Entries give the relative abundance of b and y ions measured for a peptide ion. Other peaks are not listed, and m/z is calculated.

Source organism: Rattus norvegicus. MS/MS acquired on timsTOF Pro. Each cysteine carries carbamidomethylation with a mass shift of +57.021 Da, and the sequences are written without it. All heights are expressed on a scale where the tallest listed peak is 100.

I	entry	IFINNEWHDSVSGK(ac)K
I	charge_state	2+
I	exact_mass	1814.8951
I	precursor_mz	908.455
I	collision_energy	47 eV
M/Z,Relative,label
461.272,100,y4
762.399,84,y7
731.372,55,b6
899.458,53,y8
1169.537,37,b9
1328.623,37,y11
374.240,31,y3
261.160,29,b2
317.218,29,y2
1555.750,29,y13
1442.666,26,y12
647.372,25,y6
1085.537,23,y9
1355.638,23,b11
374.244,22,b3
917.452,22,b7
488.287,20,b4
560.340,20,y5
1214.580,18,y10
602.330,16,b5
1442.670,16,b12
1256.569,15,b10
1054.510,9,b8

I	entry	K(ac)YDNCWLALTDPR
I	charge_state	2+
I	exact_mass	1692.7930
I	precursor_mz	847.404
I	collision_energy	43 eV
M/Z,Relative,label
334.176,100,b2
272.172,89,y2
672.367,85,y6
971.531,59,y8
723.277,54,b5
1245.604,45,y10
449.203,44,b3
563.246,44,b4
601.330,43,y5
488.246,42,y4
1206.561,39,b9
1360.631,38,y11
785.452,35,y7
1022.440,35,b7
909.356,32,b6
1422.636,30,b11
1131.562,29,y9
1523.695,12,y12
387.199,11,y3
1093.477,6,b8

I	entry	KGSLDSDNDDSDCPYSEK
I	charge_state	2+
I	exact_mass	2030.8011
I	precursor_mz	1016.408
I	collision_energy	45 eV
M/Z,Relative,label
623.304,100,y5
703.326,93,b7
1047.422,81,b10
783.334,59,y6
1329.490,52,y11
1409.512,45,b13
898.361,17,y7

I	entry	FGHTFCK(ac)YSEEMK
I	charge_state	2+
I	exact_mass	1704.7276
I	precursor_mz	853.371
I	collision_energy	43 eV
M/Z,Relative,label
590.272,100,b5
443.204,70,b4
536.238,69,y4
407.196,60,y3
623.271,54,y5
1428.589,54,b11
278.153,49,y2
1116.470,49,y8
342.156,46,b3
786.334,44,y6
1559.629,41,b12
1364.586,38,y10
1170.504,36,b9
956.439,36,y7
1083.472,32,b8
750.303,22,b6
1263.538,11,y9
920.408,8,b7

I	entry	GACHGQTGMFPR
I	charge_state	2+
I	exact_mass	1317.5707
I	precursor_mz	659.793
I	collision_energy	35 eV
M/Z,Relative,label
272.172,100,y2
900.345,60,b9
483.177,58,b5
893.430,57,y8
708.350,52,y6
769.305,51,b8
611.235,49,b6
607.302,45,y5
426.155,40,b4
712.283,39,b7
419.240,35,y3
1047.413,29,b10
1030.489,24,y9
1190.519,13,y10
836.408,6,y7

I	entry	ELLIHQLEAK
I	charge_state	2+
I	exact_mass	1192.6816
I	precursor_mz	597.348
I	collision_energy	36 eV
M/Z,Relative,label
218.150,100,y2
725.394,77,y6
838.478,72,y7
976.546,71,b8
243.134,68,b2
356.218,59,b3
469.302,54,b4
1047.583,51,b9

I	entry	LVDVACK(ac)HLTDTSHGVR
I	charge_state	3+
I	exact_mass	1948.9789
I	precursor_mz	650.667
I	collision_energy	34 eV
M/Z,Relative,label
869.420,100,y15++
762.373,87,y13++
811.907,76,y14++
213.160,70,b2
386.191,64,y7++
771.374,59,y7
918.955,57,y16++
646.839,54,y11++
726.854,53,y12++
561.786,52,y10++
328.187,48,b3
872.422,42,y8
965.487,41,b8
985.506,37,y9
656.347,36,y6
468.268,34,y4
1122.565,28,y10
331.209,27,y3
1523.738,17,y13

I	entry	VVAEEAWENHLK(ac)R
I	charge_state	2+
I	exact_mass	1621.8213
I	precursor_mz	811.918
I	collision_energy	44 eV
M/Z,Relative,label
838.453,100,y6
1448.717,91,b12
1278.611,88,b11
595.367,85,y4
1353.655,82,y10
709.410,78,y5
199.144,76,b2
399.224,76,b4
1095.569,68,y8
528.266,64,b5
458.309,55,y3
1024.532,49,y7
1424.692,45,y11
785.383,31,b7
914.425,30,b8
1165.527,15,b10
1224.612,15,y9

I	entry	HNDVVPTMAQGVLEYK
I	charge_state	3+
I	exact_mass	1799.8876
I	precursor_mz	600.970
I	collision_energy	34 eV
M/Z,Relative,label
310.176,100,y2
439.219,82,y3
708.393,75,y6
965.451,69,b9
466.204,67,b4
894.414,66,b8
1038.529,55,y9
763.373,53,b7
1139.577,50,y10
1236.629,49,y11
552.303,44,y4
565.273,43,b5
547.258,42,b10++
836.451,42,y7
907.488,28,y8
668.352,20,y12++
746.367,10,b14++

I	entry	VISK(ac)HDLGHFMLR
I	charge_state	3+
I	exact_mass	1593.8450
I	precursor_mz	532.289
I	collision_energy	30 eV
M/Z,Relative,label
691.854,100,y11++
563.285,85,y9++
566.312,39,y4
648.338,38,y10++
988.503,28,y8
873.476,24,y7
748.396,23,y12++
380.700,22,y6++
760.392,22,y6
588.812,18,b10++
419.243,17,y3
352.189,16,y5++
494.755,16,y8++
1125.562,14,y9
288.203,14,y2
703.371,11,y5
722.383,10,b6
437.242,10,y7++
470.297,10,b4
515.277,8,b9++
1382.700,7,y11
654.332,6,b11++
892.489,6,b8
607.356,3,b5
835.467,3,b7

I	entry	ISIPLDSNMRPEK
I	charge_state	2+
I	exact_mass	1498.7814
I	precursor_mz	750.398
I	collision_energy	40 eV
M/Z,Relative,label
373.208,100,y3
1186.589,87,y10
529.309,73,y4
1089.536,61,y9
1299.673,43,y11

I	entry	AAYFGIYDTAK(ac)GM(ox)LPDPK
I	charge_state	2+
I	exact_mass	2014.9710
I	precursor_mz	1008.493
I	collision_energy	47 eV
M/Z,Relative,label
623.319,100,b6
1014.529,99,y9
716.365,84,y6
453.213,62,b4
773.386,58,y7
510.235,56,b5
569.329,54,y5
943.492,53,y8
456.245,52,y4
1563.772,39,y14
244.166,39,y2
1073.494,39,b10
1243.599,39,b11
901.409,35,b8
1393.667,31,y12
1115.577,31,y10
786.382,26,b7
1230.604,26,y11
1002.457,25,b9
306.145,18,b3